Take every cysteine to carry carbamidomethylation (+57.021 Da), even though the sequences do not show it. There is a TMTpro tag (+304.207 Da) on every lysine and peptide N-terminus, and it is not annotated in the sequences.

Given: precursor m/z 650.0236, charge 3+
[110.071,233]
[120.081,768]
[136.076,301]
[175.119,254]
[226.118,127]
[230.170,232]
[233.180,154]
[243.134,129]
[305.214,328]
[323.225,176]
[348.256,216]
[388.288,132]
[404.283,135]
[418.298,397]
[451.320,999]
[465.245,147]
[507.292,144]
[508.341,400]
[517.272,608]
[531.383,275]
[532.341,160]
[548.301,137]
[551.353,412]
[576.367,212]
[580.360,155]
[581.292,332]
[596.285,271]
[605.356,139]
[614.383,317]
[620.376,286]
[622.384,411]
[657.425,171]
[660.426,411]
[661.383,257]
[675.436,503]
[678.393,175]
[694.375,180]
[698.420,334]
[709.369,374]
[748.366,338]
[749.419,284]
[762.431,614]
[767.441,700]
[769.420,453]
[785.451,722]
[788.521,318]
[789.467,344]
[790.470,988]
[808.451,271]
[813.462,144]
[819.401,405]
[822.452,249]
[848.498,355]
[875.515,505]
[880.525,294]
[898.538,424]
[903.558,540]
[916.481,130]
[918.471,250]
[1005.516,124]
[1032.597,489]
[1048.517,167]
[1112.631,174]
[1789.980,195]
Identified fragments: {"175.12": "y1", "305.21": "tag ion", "418.30": "b1", "517.27": "y5", "531.38": "b2", "660.43": "b3", "789.47": "b4"}
Candidate: LLEELEVATEPTGSR
Estimated confidence: probable
Modified residues: only the fixed ones; Share of listed intensity explained: 13%; Cleavages seen: 6 of 14; Taxon: Rattus norvegicus; Order not fixed by the main ion series: L5-E10, P11-S14

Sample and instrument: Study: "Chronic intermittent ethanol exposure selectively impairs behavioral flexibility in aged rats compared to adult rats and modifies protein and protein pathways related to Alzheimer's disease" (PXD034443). Derived from Rattus norvegicus. Sample details: material: hippocampus; time: aged (70 weeks old at start); tmt mix: ethanol gavage and water gavage rats; fraction: 17. Proteolytic enzyme: trypsin. MS instrument: Q Exactive HF.